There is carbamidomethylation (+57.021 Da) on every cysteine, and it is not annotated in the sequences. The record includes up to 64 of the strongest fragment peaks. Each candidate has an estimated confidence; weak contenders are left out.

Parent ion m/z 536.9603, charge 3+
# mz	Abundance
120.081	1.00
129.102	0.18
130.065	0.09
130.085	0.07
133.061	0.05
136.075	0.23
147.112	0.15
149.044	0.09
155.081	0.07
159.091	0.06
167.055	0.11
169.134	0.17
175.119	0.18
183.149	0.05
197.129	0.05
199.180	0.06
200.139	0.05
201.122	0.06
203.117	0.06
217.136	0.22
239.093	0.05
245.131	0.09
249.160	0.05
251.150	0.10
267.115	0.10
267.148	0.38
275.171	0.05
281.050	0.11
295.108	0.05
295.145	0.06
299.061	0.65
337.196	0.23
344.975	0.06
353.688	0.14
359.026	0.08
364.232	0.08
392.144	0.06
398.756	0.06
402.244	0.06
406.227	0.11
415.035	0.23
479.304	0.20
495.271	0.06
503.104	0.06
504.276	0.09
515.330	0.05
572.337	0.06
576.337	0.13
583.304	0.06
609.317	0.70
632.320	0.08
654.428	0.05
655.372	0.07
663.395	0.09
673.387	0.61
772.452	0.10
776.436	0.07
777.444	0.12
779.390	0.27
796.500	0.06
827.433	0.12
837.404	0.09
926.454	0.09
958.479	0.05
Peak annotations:
| m/z | ion |
|---|---|
| 147.112 | y1 +K |
| 406.227 | y4 +TGT |
| 576.337 | y6 +GL |
| 673.387 | y7 +P |
| 337.196 | y7^2 |
| 772.452 | y8 +V |
| 251.150 | b2 +IH |
| 364.232 | b3 +L |
| 495.271 | b4 +M |
| 609.317 | b5 +N |
| 353.688 | b6^2 +P |
| 837.404 | b7 +M |
| 129.102 | y1-H2O |
| 130.085 | y1-NH3 |
| 655.372 | y7-H2O |
Rank 1: IHLMNPMVPGLTGTK - 0.99
Modifications: none
Formula: C71H121N19O19S2
Precursor error: +3.9 ppm
Share of listed intensity explained: 31%
Measured neutral mass: 1607.859 Da

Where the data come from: Proteins were digested with trypsin. Mass spectrometer Q Exactive HF-X, fragmentation HCD.